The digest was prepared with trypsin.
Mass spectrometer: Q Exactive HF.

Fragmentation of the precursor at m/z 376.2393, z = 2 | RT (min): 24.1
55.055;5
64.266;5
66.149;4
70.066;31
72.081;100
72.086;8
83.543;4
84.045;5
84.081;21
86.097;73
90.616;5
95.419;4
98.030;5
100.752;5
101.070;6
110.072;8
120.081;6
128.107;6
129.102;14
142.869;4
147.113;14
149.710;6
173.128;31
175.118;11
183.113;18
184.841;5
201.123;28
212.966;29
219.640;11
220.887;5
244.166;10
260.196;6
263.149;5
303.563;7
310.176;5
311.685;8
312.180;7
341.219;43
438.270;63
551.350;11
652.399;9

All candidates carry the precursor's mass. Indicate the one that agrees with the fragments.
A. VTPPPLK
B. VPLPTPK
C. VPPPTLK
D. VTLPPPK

VTLPPPK, option D. b and y ions matched to peaks: 5 for A, 3 for B, 3 for C and 8 for D.

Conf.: 99%
Annotation:
imm P: 70.066
imm V: 72.081
imm K-NH3: 84.081
imm L/I: 86.097
y1-H2O: 129.102
y1: 147.113
a2: 173.128
b2-H2O: 183.113
b2: 201.123
y4 2+: 219.640
y2: 244.166
y3: 341.219
y4: 438.270
y5: 551.350
y6: 652.399